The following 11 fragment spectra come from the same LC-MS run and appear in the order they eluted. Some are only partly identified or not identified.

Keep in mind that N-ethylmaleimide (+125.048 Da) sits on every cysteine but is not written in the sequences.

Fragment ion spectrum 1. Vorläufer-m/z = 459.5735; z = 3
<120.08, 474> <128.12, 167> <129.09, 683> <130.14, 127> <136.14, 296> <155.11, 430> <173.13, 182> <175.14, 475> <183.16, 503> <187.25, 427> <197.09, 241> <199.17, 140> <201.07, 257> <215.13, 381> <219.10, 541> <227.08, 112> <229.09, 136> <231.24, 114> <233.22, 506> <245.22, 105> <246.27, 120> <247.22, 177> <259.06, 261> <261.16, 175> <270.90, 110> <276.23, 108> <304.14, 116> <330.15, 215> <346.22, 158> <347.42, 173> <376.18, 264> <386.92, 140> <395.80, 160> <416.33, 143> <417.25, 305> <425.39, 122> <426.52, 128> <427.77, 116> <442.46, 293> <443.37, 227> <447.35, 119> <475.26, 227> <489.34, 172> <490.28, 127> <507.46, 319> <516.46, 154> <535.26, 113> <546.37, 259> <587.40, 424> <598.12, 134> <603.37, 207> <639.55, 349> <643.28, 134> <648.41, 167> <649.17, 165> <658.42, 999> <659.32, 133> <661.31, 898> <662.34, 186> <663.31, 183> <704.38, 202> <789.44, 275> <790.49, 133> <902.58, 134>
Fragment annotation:
* 136.14 = imm Y
* 155.11 = a2
* 175.14 = y1
* 183.16 = b2
* 304.14 = y2
* 346.22 = b3
* 416.33 = b7^2+
* 417.25 = y3
* 475.26 = b4
* 516.46 = y8^2+
* 546.37 = y4
* 598.12 = y9^2+
* 661.31 = y5
* 662.34 = y5 M+1
* 789.44 = y6
* 790.49 = y6 M+1
* 902.58 = y7
First choice: [Delta:H(2)C(2)]-VGYELKDEIER (prob. 85%)
Mods: an acetaldehyde adduct on the N-terminus; Calculated monoisotopic mass: 1375.6983 Da; Share of listed intensity explained: 30%; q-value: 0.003

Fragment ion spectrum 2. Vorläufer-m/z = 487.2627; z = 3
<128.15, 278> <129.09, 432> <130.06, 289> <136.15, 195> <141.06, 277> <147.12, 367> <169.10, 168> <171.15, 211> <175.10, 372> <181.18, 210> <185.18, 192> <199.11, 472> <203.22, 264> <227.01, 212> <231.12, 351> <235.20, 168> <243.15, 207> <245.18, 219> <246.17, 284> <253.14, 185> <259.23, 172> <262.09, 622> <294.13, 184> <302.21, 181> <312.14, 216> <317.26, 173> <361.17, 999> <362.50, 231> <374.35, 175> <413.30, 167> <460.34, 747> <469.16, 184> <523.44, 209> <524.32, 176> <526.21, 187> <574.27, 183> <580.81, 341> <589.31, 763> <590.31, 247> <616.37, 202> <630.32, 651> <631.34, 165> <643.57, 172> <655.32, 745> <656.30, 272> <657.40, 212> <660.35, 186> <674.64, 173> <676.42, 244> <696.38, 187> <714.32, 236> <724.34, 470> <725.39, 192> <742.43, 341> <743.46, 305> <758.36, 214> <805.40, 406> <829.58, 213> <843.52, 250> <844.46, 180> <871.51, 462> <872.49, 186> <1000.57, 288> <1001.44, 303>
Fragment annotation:
* 128.15 = a1
* 175.10 = y1
* 181.18 = y3^2+
* 262.09 = y2
* 294.13 = b2-18
* 312.14 = b2
* 361.17 = y3
* 460.34 = y4
* 589.31 = y5
* 590.31 = y5 M+1
* 643.57 = b11^2+
* 655.32 = b5
* 656.30 = b5 M+1
* 742.43 = b6
* 805.40 = y7
* 871.51 = b7
* 872.49 = b7 M+1
* 1000.57 = b8
First choice: [Acetyl]-LRITESEEVVSR (prob. 70%)

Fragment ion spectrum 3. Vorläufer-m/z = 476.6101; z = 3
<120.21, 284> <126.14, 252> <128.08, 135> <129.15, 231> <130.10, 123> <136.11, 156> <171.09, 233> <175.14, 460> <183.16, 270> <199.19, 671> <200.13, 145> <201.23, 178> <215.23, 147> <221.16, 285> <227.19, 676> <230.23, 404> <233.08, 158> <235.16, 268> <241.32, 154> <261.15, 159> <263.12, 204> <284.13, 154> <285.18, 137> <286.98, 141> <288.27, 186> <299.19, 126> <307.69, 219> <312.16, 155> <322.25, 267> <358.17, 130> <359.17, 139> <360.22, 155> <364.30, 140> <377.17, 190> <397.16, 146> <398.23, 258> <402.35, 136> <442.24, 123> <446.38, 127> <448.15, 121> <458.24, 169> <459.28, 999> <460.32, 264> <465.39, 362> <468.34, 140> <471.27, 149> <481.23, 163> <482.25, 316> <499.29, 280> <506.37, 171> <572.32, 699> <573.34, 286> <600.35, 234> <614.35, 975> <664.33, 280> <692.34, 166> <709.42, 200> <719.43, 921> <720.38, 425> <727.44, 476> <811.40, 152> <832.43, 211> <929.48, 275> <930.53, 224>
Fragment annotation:
* 120.21 = imm F
* 171.09 = b1
* 175.14 = y1
* 230.23 = y3^2+
* 299.19 = b2
* 322.25 = y2
* 360.22 = y5^2+
* 398.23 = b3
* 442.24 = y3-17
* 459.28 = y3
* 460.32 = y3 M+1
* 465.39 = y7^2+
* 482.25 = b4-17
* 499.29 = b4
* 572.32 = y4
* 573.34 = y4 M+1
* 709.42 = b6
* 719.43 = y5
* 720.38 = y5 M+1
* 832.43 = y6
* 929.48 = y7
First choice: [Acetyl]-KQVTPLFIHFR (prob. 80%)

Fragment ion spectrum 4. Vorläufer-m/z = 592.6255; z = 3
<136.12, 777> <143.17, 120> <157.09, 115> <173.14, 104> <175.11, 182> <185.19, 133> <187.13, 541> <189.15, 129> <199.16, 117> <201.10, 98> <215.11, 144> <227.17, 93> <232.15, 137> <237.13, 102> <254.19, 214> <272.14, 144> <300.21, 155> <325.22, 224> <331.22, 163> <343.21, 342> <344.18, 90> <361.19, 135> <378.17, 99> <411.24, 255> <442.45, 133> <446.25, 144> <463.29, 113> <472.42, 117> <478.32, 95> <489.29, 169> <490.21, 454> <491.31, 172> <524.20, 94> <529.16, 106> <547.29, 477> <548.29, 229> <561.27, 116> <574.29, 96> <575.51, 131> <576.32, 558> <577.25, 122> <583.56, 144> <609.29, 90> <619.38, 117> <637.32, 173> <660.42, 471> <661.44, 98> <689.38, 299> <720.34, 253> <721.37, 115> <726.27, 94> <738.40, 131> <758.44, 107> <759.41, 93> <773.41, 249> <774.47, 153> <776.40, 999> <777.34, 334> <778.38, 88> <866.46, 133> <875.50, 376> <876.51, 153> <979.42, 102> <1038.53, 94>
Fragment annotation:
* 136.12 = imm Y
* 157.09 = a2 or y1-18
* 175.11 = y1
* 185.19 = b2
* 215.11 = y2-17
* 232.15 = y2
* 272.14 = b3
* 325.22 = b4-18
* 343.21 = b4
* 361.19 = y3
* 489.29 = y4
* 490.21 = b5
* 491.31 = b5 M+1
* 576.32 = y5
* 577.25 = y5 M+1
* 609.29 = a6
* 637.32 = b6
* 689.38 = y6
* 720.34 = b7-18
* 721.37 = b7-18 M+1
* 738.40 = b7
* 758.44 = y7-18
* 776.40 = y7
* 777.34 = y7 M+1
* 875.50 = y8
* 876.51 = y8 M+1
* 1038.53 = y9
First choice: [Acetyl]-AASAFFTYVSLSQEGR (prob. 90%)
Mods: acetylation on the N-terminus; Calculated monoisotopic mass: 1774.8526 Da; Share of listed intensity explained: 54%; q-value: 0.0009; Protein match: Cytosolic acyl coenzyme A thioester hydrolase (ACOT7, O00154)

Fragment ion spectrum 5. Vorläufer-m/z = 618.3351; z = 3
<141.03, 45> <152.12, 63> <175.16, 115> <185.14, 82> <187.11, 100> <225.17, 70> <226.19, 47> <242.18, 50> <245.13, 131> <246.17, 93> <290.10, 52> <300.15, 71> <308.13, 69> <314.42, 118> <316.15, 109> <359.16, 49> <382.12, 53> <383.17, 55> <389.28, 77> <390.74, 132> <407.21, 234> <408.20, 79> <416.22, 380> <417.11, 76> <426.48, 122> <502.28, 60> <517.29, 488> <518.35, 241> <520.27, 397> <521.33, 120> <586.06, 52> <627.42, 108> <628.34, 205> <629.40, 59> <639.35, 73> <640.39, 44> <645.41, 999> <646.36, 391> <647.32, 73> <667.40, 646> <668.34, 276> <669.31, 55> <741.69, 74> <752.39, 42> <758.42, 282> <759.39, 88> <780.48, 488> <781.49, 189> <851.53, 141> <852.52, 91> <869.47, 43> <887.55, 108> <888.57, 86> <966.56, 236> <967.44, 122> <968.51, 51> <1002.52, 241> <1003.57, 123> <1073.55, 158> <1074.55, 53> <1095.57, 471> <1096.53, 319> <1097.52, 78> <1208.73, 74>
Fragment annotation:
* 152.12 = a1
* 175.16 = y1
* 246.17 = y2
* 290.10 = b2-18
* 308.13 = b2
* 359.16 = y3
* 389.28 = b3-18
* 390.74 = b6^2+
* 407.21 = b3
* 408.20 = b3 M+1
* 416.22 = y4
* 417.11 = y4 M+1
* 426.48 = b7^2+
* 517.29 = y5
* 520.27 = b4
* 521.33 = b4 M+1
* 627.42 = y6-18
* 628.34 = y6-17
* 629.40 = y6-17 M+1
* 639.35 = a5
* 645.41 = y6
* 646.36 = y6 M+1
* 667.40 = b5 or y12^2+
* 758.42 = y7
* 759.39 = y7 M+1
* 780.48 = b6
* 781.49 = b6 M+1
* 851.53 = b7
* 852.52 = b7 M+1
* 869.47 = y8-18
* 887.55 = y8
* 966.56 = b8
* 967.44 = b8 M+1
* 1002.52 = y9
* 1003.57 = y9 M+1
* 1073.55 = y10
* 1074.55 = y10 M+1
* 1095.57 = b9
* 1096.53 = b9 M+1
* 1208.73 = b10
First choice: [Acetyl]-HQVLFIADEIQTGLAR (prob. 75%)

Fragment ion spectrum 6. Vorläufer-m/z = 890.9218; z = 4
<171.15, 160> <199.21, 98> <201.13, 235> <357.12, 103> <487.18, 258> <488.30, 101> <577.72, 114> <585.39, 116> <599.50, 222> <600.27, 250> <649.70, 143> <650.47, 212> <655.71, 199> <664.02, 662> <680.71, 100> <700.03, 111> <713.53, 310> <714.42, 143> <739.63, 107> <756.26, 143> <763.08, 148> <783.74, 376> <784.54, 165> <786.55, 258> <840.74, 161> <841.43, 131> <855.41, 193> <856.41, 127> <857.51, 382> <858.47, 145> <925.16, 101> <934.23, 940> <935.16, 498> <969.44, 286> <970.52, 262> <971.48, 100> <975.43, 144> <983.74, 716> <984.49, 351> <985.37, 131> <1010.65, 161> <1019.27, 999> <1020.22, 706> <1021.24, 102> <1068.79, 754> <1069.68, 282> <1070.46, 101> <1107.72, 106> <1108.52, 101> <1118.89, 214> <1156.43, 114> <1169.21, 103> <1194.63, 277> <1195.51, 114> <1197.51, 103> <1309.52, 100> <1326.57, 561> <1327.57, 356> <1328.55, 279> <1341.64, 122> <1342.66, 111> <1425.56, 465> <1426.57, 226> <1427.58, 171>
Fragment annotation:
* 357.12 = b3
* 487.18 = y4 or b4-17
* 599.50 = b9^2+
* 600.27 = y5
* 664.02 = b10^2+
* 713.53 = b11^2+
* 756.26 = b6
* 763.08 = b12^2+
* 786.55 = y6
* 855.41 = b7
* 856.41 = b7 M+1
* 857.51 = y7
* 858.47 = y7 M+1
* 934.23 = y16^2+
* 969.44 = b8
* 970.52 = y8
* 971.48 = y8 M+1
* 983.74 = y17^2+
* 1019.27 = y18^2+
* 1068.79 = y19^2+
* 1107.72 = y9
* 1194.63 = y10
* 1195.51 = y10 M+1
* 1197.51 = b9
* 1309.52 = b10-17
* 1326.57 = b10
* 1327.57 = b10 M+1
* 1341.64 = y11
* 1342.66 = y11 M+1
* 1425.56 = b11
* 1426.57 = b11 M+1
First choice: [Acetyl]-ANEFHDVNCEVVAVSVDSHFSHLAWINTPR (prob. 25%)

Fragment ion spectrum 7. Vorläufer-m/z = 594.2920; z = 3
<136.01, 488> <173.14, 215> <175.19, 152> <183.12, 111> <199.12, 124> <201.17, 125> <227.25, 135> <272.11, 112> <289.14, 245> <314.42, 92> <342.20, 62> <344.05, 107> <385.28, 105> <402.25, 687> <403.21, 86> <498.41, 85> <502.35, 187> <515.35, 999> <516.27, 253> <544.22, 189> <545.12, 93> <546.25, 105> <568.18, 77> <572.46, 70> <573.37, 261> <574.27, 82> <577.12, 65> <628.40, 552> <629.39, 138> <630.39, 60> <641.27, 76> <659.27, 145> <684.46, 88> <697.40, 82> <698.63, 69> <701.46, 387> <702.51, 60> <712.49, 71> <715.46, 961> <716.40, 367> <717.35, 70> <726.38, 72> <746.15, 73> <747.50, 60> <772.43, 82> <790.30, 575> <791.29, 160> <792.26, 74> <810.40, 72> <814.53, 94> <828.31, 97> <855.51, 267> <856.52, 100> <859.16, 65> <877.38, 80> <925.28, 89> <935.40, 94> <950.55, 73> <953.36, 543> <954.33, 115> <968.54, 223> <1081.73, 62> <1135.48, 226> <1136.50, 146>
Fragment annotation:
* 175.19 = y1
* 515.35 = b4
* 572.46 = b5
* 697.40 = y5-18
* 715.46 = y5
* 716.40 = y5 M+1
* 747.50 = b12^2+
* 810.40 = y6-18
* 828.31 = y6
* 935.40 = b8-18
* 953.36 = b8
* 954.33 = b8 M+1
* 1081.73 = y8
First choice: [Acetyl]-EEDVGQPRLQACLR (prob. 60%); else AEQNREKQPPSDPER (prob. 5%)
The fragments do not clearly separate these candidates.

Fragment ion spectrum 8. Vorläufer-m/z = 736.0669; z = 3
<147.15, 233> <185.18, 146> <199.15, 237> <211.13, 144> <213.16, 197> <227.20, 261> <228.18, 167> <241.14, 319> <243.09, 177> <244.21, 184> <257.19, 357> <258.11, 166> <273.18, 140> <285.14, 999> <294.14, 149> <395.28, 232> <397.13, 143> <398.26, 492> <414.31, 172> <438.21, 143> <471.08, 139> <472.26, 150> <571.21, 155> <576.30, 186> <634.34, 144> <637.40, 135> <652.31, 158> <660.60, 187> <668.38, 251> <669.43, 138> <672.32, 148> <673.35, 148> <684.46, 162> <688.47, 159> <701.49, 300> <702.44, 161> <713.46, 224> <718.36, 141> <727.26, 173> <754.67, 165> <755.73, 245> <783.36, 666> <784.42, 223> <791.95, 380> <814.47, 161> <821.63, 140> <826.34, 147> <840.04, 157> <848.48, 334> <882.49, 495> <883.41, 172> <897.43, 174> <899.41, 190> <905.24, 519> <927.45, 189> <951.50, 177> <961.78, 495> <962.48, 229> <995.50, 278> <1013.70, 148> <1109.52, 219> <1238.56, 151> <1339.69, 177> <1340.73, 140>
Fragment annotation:
* 147.15 = y1
* 257.19 = a2
* 285.14 = b2
* 294.14 = y2
* 395.28 = y3
* 398.26 = b3
* 668.38 = y6
* 669.43 = y6 M+1
* 684.46 = y18^3+
* 783.36 = y7
* 784.42 = y7 M+1
* 791.95 = y14^2+
* 848.48 = y15^2+
* 882.49 = y8
* 883.41 = y8 M+1
* 905.24 = y16^2+
* 961.78 = y17^2+
* 995.50 = y9
* 1109.52 = y10
* 1238.56 = y11
* 1339.69 = y12
* 1340.73 = y12 M+1
First choice: [Acetyl]-LELLIDKTENLVDSSVTFK (prob. 75%)

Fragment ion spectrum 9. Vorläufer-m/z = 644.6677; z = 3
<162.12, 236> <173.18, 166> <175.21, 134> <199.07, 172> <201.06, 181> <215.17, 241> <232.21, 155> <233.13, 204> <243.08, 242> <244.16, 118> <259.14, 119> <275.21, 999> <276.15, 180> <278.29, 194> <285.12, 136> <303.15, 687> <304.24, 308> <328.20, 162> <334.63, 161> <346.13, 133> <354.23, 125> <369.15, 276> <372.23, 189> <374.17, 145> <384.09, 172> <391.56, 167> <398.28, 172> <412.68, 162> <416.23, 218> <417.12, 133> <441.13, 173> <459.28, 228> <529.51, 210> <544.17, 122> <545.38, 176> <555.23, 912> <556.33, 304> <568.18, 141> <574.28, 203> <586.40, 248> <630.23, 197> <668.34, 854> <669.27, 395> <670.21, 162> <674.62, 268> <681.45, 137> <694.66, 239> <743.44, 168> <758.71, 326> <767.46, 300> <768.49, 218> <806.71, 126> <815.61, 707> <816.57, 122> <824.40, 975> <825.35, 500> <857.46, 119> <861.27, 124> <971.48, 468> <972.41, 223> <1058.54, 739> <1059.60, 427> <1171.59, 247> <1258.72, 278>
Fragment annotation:
* 175.21 = y1
* 232.21 = y2
* 275.21 = a2
* 278.29 = y5^2+
* 285.12 = b2-18
* 303.15 = b2
* 334.63 = y6^2+
* 369.15 = y3
* 398.28 = b3-18
* 412.68 = y8^2+
* 416.23 = b3
* 544.17 = y15^3+
* 545.38 = b4
* 555.23 = y5
* 556.33 = y5 M+1
* 574.28 = b10-18^2+
* 586.40 = y11^2+
* 668.34 = y6
* 669.27 = y6 M+1
* 694.66 = y13^2+
* 758.71 = y14^2+
* 767.46 = y7
* 815.61 = y15^2+
* 824.40 = y8
* 825.35 = y8 M+1
* 971.48 = y9
* 972.41 = y9 M+1
* 1058.54 = y10
* 1059.60 = y10 M+1
* 1171.59 = y11
* 1258.72 = y12
First choice: [Acetyl]-IFLEESLSFGVLGEHGR (prob. 75%)

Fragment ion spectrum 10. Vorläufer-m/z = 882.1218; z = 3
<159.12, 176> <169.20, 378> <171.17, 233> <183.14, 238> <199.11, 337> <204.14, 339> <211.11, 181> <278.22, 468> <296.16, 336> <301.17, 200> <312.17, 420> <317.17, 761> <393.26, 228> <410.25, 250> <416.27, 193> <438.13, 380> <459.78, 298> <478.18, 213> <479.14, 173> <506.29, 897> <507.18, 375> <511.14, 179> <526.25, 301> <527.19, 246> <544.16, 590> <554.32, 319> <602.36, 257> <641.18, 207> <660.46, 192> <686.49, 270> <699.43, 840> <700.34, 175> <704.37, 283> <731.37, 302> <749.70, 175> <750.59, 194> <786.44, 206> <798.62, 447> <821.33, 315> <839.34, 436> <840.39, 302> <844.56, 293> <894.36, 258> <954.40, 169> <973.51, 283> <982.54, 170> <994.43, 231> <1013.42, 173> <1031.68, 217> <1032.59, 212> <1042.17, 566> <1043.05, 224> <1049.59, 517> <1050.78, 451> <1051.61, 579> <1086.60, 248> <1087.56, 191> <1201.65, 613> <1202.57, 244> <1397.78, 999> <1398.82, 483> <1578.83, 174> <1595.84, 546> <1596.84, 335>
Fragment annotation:
* 159.12 = imm W
* 204.14 = y2
* 301.17 = b3
* 317.17 = y3
* 416.27 = y4
* 544.16 = b6
* 602.36 = y5
* 641.18 = b7
* 699.43 = y12^2+
* 731.37 = y6
* 798.62 = y14^2+
* 821.33 = b9-18
* 839.34 = b9
* 840.39 = b9 M+1
* 844.56 = y7
* 954.40 = y17^2+
* 973.51 = y8
* 1049.59 = b11
* 1086.60 = y9
* 1087.56 = y9 M+1
* 1201.65 = y10
* 1202.57 = y10 M+1
* 1397.78 = y12
* 1398.82 = y12 M+1
* 1578.83 = y14-17
* 1595.84 = y14
* 1596.84 = y14 M+1
First choice: N[Deamidated]GQGDAPPTPLPTPVDLELEWVLGK (prob. 95%); else NGQ[Deamidated]GDAPPTPLPTPVDLELEWVLGK (prob. 5%)
Same sequence; the site is what is uncertain.
Mods: deamidation on N1; Calculated monoisotopic mass: 2643.3432 Da; Share of listed intensity explained: 49%; Protein match: Phosphoribosylformylglycinamidine synthase (PFAS, O15067)

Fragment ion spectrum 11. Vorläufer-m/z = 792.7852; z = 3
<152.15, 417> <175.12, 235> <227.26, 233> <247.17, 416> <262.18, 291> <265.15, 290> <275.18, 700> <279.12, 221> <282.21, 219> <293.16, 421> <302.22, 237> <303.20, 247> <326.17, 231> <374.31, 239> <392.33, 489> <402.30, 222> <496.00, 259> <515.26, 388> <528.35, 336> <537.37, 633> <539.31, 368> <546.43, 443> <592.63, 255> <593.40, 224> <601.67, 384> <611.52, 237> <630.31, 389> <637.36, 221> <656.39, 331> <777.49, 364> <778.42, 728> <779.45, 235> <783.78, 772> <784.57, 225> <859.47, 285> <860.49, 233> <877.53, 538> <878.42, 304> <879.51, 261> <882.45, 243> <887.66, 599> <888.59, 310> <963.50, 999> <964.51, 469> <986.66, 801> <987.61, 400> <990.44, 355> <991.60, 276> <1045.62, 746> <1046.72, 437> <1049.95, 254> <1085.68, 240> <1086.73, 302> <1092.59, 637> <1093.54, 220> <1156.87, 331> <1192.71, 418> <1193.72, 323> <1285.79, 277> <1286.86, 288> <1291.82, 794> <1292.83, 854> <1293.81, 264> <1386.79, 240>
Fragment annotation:
* 262.18 = b2-17
* 275.18 = y2
* 279.12 = b2
* 496.00 = b9^2+
* 546.43 = b10^2+
* 637.36 = b12-18^2+
* 778.42 = b7
* 779.45 = b7 M+1
* 859.47 = b8-18
* 877.53 = b8
* 878.42 = b8 M+1
* 887.66 = y8
* 888.59 = y8 M+1
* 986.66 = y9
* 987.61 = y9 M+1
* 990.44 = b9
* 991.60 = b9 M+1
* 1049.95 = y20^2+
* 1085.68 = y10
* 1156.87 = y11
* 1285.79 = y12
* 1291.82 = b12
* 1386.79 = y13
First choice: [Acetyl]-VHAELADVLTEAVVDSILAIKK (prob. 55%)

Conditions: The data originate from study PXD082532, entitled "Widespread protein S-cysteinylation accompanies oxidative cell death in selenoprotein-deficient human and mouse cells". Species listed for the study: Homo sapiens and Mus musculus. Experimental condition: extract: in-gel tryptic digest. Peptides were produced with trypsin as the protease. The spectra come from Orbitrap Fusion Lumos, and fragmentation was by HCD. Fragments were measured at unit resolution, so match them within 0.5 m/z.